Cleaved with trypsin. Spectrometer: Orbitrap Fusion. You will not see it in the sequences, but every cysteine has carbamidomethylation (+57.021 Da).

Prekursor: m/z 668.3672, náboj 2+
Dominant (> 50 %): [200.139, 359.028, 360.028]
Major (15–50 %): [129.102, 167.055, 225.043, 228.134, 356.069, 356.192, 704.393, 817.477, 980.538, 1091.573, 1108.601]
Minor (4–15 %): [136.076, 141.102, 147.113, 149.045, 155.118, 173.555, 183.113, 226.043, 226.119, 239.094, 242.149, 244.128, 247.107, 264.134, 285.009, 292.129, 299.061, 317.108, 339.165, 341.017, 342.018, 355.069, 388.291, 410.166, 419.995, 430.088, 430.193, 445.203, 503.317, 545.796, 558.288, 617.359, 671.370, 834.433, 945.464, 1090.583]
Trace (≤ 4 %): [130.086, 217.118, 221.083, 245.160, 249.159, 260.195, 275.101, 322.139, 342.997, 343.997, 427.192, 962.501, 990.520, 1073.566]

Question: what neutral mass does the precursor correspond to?
With 1.00728 as the proton mass, (m/z − 1.00728) × 2 = 1334.720 Da.

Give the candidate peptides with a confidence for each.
{"NIQYISNDKIK": 0.99}

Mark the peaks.
200.14 (a2), 704.39 (y6), 980.54 (y8), 817.48 (y7), 228.13 (b2), 129.10 (y1-18), 1091.57 (y9-17), 356.19 (b3), 1108.60 (y9), 545.80 (y9-18^2), 388.29 (y3), 244.13 (int. DK), 136.08 (immonium Y), 1090.58 (y9-18), 147.11 (y1), 445.20 (int. SNDK), 242.15 (int. IQ), 292.13 (int. QY), 317.11 (int. SND), 617.36 (y5), 264.13 (int. QY-28), 503.32 (y4), 339.17 (b3-17), 430.19 (int. ISND), 130.09 (y1-17), 260.20 (y2)

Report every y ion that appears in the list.
y1, y2, y3, y4, y5, y6, y7, y8 and y9.

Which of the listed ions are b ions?
b2 and b3.

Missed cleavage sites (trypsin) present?
No cut occurred after K9, so the count is 1.